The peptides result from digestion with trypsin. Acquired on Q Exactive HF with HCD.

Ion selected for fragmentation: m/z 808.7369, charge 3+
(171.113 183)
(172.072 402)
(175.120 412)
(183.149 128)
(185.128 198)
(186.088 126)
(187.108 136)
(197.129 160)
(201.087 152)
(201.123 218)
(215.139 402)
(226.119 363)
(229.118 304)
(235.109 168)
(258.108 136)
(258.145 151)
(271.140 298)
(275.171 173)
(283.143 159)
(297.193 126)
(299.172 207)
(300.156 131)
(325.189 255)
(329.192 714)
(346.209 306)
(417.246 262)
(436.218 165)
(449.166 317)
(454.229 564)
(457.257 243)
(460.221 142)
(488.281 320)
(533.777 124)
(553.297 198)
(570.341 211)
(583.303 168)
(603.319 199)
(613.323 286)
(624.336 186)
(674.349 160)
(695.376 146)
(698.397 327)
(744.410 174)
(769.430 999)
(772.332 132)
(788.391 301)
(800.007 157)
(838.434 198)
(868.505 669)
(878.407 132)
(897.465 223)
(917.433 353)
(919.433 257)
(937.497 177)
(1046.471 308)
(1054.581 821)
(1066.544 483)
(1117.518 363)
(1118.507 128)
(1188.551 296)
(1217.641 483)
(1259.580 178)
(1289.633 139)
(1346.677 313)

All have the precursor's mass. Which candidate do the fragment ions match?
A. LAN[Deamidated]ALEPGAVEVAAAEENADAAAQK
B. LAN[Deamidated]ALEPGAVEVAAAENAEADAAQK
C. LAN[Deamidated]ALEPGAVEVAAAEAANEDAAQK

The peptide is LAN[Deamidated]ALEPGAVEVAAAEENADAAAQK (A).

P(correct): 0.95
Peak annotations:
m/z 185.128: b2
m/z 226.119: int. PGA
m/z 258.108: int. AN[Deamidated]A
m/z 258.145: y2-NH3
m/z 271.140: int. AAQ
m/z 275.171: y2
m/z 300.156: b3
m/z 325.189: int. PGAV
m/z 346.209: y3
m/z 417.246: y4
m/z 454.229: int. PGAVE
m/z 488.281: y5
m/z 553.297: int. PGAVEV
m/z 613.323: b6
m/z 674.349: y7
m/z 788.391: y8
m/z 838.434: b9
m/z 917.433: y9
m/z 937.497: b10
m/z 1046.471: y10
m/z 1066.544: b11
m/z 1117.518: y11
m/z 1188.551: y12
m/z 1259.580: y13